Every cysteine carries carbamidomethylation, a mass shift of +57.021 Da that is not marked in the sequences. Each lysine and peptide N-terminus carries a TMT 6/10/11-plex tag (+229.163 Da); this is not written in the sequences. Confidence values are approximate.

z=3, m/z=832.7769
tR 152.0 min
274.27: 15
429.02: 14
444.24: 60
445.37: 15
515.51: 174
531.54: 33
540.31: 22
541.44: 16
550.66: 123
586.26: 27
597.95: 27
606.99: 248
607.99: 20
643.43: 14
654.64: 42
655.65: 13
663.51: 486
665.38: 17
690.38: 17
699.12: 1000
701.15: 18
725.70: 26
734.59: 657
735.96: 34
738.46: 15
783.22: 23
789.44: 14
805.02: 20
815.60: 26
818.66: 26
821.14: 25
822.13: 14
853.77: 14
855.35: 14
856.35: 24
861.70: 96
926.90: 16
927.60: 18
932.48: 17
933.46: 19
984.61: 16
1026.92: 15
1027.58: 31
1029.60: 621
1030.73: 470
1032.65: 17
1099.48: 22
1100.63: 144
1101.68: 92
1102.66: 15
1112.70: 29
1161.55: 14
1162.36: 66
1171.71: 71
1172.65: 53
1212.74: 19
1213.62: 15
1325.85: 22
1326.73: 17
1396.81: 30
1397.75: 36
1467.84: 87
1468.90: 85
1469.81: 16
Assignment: YFSASAQDLLAAPAGCLSGLVR
ID confidence: very strong
Chemical formula: C108[13C]4H179N28[15N]O33S; Theoretical neutral mass: 2495.3045 Da; Precursor mass error: +1.7 ppm; Species: Paratrimastix pyriformis; Measured neutral mass: 2495.309 Da
Labelled peaks:
ion	m/z
y4	444.24
y4 13C	445.37
y10^2	515.51
y5	531.54
b2	540.31
y11^2 or b8^2	550.66
y12^2	586.26
b9^2	606.99
b10^2	663.51
b11^2	699.12
b12^2	734.59
b13^2	783.22
b14^2	818.66
y16^2	821.14
y8	861.70
b7	984.61
y10	1029.60
y10 13C	1030.73
b8	1099.48
y11	1100.63
y11 13C	1101.68
y12	1171.71
y12 13C	1172.65
b10	1325.85
b10 13C	1326.73
b11	1396.81
y14	1397.75
b12	1467.84
b12 13C	1468.90

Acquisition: Sample: Paratrimastix pyriformis. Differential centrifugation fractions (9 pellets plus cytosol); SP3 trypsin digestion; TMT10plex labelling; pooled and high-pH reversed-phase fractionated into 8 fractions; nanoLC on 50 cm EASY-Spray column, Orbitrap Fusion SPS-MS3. The sample: material: cells; tmt channels: differential centrifugation subcellular fractions (LOPIT). Digestion of the proteins employed trypsin. Data were collected with CID fragmentation on Orbitrap Fusion. Fragments were measured at unit resolution, so match them within 0.5 m/z.